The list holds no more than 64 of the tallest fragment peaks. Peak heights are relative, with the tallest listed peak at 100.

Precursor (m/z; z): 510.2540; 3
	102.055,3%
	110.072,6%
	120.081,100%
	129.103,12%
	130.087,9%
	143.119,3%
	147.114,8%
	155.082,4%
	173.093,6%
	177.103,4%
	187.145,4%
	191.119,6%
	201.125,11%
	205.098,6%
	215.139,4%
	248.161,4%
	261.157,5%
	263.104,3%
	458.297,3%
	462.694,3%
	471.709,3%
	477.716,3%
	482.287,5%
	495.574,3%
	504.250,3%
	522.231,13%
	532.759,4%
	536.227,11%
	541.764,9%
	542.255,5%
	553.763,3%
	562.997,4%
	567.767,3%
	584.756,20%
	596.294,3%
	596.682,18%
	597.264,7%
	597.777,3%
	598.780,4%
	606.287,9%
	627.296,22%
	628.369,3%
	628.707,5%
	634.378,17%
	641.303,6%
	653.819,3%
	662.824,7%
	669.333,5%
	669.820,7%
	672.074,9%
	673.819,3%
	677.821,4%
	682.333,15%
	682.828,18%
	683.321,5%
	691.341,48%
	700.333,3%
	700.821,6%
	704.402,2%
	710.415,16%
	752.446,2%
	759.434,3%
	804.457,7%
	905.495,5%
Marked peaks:
147.114	y1 +K
248.161	y2 +T
458.297	y4 +PI
541.764	y9++
606.287	y10++ +E
662.824	y11++ +I
691.341	y12++ +G
205.098	b2 +FG
129.103	y1-H2O
130.087	y1-NH3
532.759	y9-H2O++
597.777	y10-NH3++
653.819	y11-H2O++
682.333	y12-H2O++
682.828	y12-NH3++
177.103	a2
504.250	p-H2O+++
187.145	internal-IT-CO
215.139	internal-IT
102.055	immonium E
120.081	immonium F
Ranking:
1. FGIEFVPNEPITK + a calcium ion in place of two protons (+37.947 Da) (site open) - 0.90
Protein match: 5,10-methylenetetrahydromethanopterin reductase (mer, Q6M159)
Species: Methanococcus maripaludis

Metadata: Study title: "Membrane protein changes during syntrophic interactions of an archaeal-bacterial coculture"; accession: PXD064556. The study covers Nitratidesulfovibrio vulgaris str. Hildenborough and Methanococcus maripaludis S2. Sample conditions: material: whole cells; medium: CCMA medium, anaerobic, 37 °C; time: stationary phase. Digestion: trypsin. MS instrument: Orbitrap Exploris 480 | fragmentation: HCD.